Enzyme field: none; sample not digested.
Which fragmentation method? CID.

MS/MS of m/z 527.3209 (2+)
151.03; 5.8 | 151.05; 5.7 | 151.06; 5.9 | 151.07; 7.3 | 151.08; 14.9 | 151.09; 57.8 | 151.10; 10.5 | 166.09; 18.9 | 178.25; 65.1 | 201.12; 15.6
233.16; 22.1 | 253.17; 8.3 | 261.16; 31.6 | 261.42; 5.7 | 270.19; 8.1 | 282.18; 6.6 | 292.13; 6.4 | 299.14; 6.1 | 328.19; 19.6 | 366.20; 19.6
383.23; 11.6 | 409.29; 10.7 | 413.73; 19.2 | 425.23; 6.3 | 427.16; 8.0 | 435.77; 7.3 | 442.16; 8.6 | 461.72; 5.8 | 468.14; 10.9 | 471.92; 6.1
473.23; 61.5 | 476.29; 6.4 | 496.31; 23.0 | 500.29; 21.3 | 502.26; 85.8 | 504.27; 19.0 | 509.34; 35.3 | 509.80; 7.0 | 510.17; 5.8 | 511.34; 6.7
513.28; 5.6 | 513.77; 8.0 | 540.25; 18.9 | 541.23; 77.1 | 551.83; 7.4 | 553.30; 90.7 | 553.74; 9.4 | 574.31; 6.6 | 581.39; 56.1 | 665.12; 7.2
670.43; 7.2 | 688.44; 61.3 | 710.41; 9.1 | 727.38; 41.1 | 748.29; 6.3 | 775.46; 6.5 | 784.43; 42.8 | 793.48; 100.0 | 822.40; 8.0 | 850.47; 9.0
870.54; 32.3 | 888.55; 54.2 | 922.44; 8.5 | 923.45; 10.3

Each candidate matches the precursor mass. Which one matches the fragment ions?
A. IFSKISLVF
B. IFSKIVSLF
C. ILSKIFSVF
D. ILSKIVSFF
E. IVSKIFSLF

Final answer: B, IFSKIVSLF.

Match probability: 99%
Labelled peaks: 166.09 = y1, 233.16 = a2, 261.16 = b2, 366.20 = y3, 435.77 = b8-H2O++, 476.29 = b4, 670.43 = b6-H2O, 688.44 = b6, 775.46 = b7, 793.48 = y7, 870.54 = b8-H2O, 888.55 = b8